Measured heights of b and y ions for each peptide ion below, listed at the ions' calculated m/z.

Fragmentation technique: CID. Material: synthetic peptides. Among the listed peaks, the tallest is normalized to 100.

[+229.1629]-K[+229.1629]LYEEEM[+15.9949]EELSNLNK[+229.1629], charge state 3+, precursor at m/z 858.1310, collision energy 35
350.760 2 b2++
376.276 16 y1
432.291 4 b3++
490.319 50 y2
496.813 12 b4++
561.334 16 b5++
587.428 4 b1
603.403 29 y3
625.855 23 b6++
699.373 16 b7++
700.512 9 b2
717.446 39 y4
763.894 21 b8++
804.478 73 y5
828.416 100 b9++
863.576 2 b3
884.958 45 b10++
917.562 25 y6
928.474 36 b11++
936.940 2 y13++
985.495 21 b12++
992.618 4 b4
993.482 2 y14++
1042.037 34 b13++
1046.604 11 y7
1099.059 11 b14++
1121.661 5 b5
1175.647 9 y8
1250.703 7 b6
1322.682 4 y9
1397.739 2 b7

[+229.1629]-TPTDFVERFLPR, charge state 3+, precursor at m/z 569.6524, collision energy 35
272.172 2 y2
331.218 5 b1
344.716 6 y5++
385.256 1 y3
532.324 100 y4
588.317 3 b8++
644.345 34 b4
661.851 4 b9++
688.870 12 y11++
718.393 6 b10++
766.919 4 b11++
791.414 4 b5
890.482 2 b6
1019.525 2 b7

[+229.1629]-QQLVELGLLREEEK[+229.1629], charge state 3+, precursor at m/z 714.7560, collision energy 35
358.229 14 b1
376.276 23 y1
460.256 5 y5++
486.287 17 b2
505.318 24 y2
516.798 3 y6++
573.340 3 y7++
599.371 17 b3
601.851 5 y8++
634.361 14 y3
658.393 100 y9++
690.432 11 b10++
698.440 20 b4
722.914 3 y10++
754.954 9 b11++
763.404 26 y4
772.448 21 y11++
819.475 39 b12++
827.482 61 b5
828.990 35 y12++
883.996 48 b13++
893.020 68 y13++
919.505 2 y5
940.567 11 b6
997.588 17 b7
1110.672 8 b8
1145.673 2 y7
1202.694 2 y8
1223.756 3 b9
1315.778 3 y9
1444.821 2 y10
1656.973 2 y12

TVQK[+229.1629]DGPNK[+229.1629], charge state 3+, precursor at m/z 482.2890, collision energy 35
201.123 18 b2
294.189 75 y3++
322.700 100 y4++
329.182 11 b3
343.724 18 b4++
376.276 25 y1
380.214 5 y5++
401.237 20 b5++
429.748 39 b6++
490.319 16 y2
535.296 11 b8++
558.843 59 y6++
587.371 59 y3
622.872 66 y7++
644.393 41 y4
686.440 2 b4
759.420 14 y5
801.467 34 b5
858.488 16 b6

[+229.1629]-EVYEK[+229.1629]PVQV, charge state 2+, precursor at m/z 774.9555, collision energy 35
359.213 18 b1
442.266 7 y4
458.281 15 b2
554.326 46 b5++
602.853 8 b6++
621.345 12 b3
652.387 59 b7++
716.416 100 b8++
750.387 27 b4
799.524 25 y5
928.567 11 y6
1091.630 27 y7
1107.645 25 b5
1190.698 17 y8
1303.766 3 b7

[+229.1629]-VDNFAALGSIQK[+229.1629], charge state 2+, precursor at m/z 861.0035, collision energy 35
329.239 13 b1
376.276 28 y1
444.266 79 b2
473.300 2 y7++
504.334 36 y2
558.308 23 b3
617.418 18 y3
704.450 25 y4
705.377 44 b4
761.472 100 y5
776.414 56 b5
847.451 74 b6
874.556 57 y6
945.593 52 y7
960.535 60 b7
1016.630 43 y8
1017.557 33 b8
1104.589 19 b9
1163.699 19 y9
1217.673 11 b10
1277.741 76 y10
1345.731 27 b11
1392.768 29 y11

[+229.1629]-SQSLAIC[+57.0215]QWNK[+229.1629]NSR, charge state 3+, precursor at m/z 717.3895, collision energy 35
262.151 3 y2
317.202 13 b1
367.230 10 y4++
376.194 30 y3
424.251 10 y5++
445.261 20 b2
517.291 20 y6++
532.293 27 b3
581.320 13 y7++
645.377 100 b4
661.335 40 y8++
733.452 7 y4
753.396 23 y10++
809.938 27 y11++
829.498 63 b6
847.495 27 y5
853.454 53 y12++
887.987 37 b11++
917.483 50 y13++
945.009 13 b12++
988.525 77 b13++
989.529 77 b7
1033.574 20 y6
1117.587 13 b8
1161.633 10 y7
1303.667 7 b9
1321.663 23 y8
1417.710 7 b10
1434.747 7 y9

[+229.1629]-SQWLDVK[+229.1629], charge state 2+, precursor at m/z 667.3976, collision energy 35
317.202 6 b1
376.276 19 y1
445.261 11 b2
475.344 90 y2
590.371 16 y3
631.340 10 b3
703.455 11 y4
744.424 11 b4
859.451 100 b5
889.534 12 y5
958.520 13 b6
1017.593 5 y6

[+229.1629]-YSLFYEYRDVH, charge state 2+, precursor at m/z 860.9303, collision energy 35
370.172 1 y3
393.234 7 b1
480.266 8 b2
526.273 1 y4
593.350 11 b3
676.348 11 b8++
689.337 35 y5
733.861 100 b9++
740.418 17 b4
783.396 26 b10++
818.379 5 y6
903.481 12 b5
981.442 10 y7
1032.524 47 b6
1128.511 12 y8
1195.587 4 b7
1241.595 5 y9
1328.627 12 y10
1351.688 2 b8
1466.715 6 b9
1565.784 13 b10

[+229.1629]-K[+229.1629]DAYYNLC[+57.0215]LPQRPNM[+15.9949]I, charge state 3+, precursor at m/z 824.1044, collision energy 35
351.731 24 b2++
387.250 6 b3++
436.226 3 y7++
468.781 12 b4++
490.233 6 y4
550.313 9 b5++
607.335 76 b6++
646.334 6 y5
663.877 68 b7++
702.455 6 b2
743.892 100 b8++
767.879 6 y12++
773.492 3 b3
774.393 9 y6
800.434 79 b9++
871.445 85 y7
912.990 6 b11++
936.555 9 b4
984.530 21 y8
991.040 38 b12++
1096.588 6 b14++
1099.619 6 b5
1144.560 24 y9
1213.662 6 b6
1257.644 6 y10
1326.746 3 b7
1371.687 6 y11
1599.860 6 b9

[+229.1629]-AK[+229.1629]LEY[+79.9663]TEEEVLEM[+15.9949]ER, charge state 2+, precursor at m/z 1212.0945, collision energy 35
451.197 31 y3
461.221 2 y7++
580.240 21 y4
590.264 4 y9++
658.465 88 b2
687.360 7 b7++
693.324 33 y5
751.881 8 b8++
762.302 1 y11++
771.549 49 b3
792.392 42 y6
826.823 10 y12++
865.936 12 b10++
883.366 22 y13++
900.592 100 b4
921.435 63 y7
922.478 37 b11++
987.000 54 b12++
1050.477 39 y8
1060.517 12 b13++
1061.995 71 y14++
1125.039 74 b14++
1143.622 54 b5
1244.669 13 b6
1280.568 11 y10
1373.712 67 b7
1502.754 69 b8
1523.597 37 y11
1631.797 40 b9
1652.640 19 y12
1730.865 51 b10
1765.724 34 y13
1843.949 20 b11
1972.992 37 b12

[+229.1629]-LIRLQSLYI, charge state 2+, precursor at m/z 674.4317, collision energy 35
295.165 7 y2
343.254 6 b1
427.295 5 b5++
456.338 10 b2
470.811 15 b6++
495.281 1 y4
527.353 38 b7++
608.884 100 b8++
612.439 3 b3
725.523 2 b4
853.582 5 b5
892.525 4 y7
940.614 3 b6
1005.609 10 y8
1053.698 16 b7
1216.761 4 b8

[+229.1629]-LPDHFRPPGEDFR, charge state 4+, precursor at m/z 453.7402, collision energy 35
175.119 1 y1
322.187 52 y2
332.526 3 b6+++
343.254 4 b1
346.700 11 b4++
364.877 1 b7+++
409.196 1 y7++
416.235 5 b9+++
420.234 23 b5++
437.214 2 y3
440.307 1 b2
459.249 1 b10+++
487.246 3 y8++
498.285 100 b6++
546.811 1 b7++
555.334 17 b3
560.780 13 y9++
623.278 1 y5
629.310 3 y10++

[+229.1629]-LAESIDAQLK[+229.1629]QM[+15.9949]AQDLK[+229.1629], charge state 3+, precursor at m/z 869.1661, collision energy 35
376.276 14 y1
489.360 86 y2
543.334 14 b3
743.450 14 b5
764.461 43 b10++
828.490 29 b11++
858.477 43 b6
1032.082 14 y14++
1059.069 100 b15++
1115.611 14 b16++
1132.122 29 y16++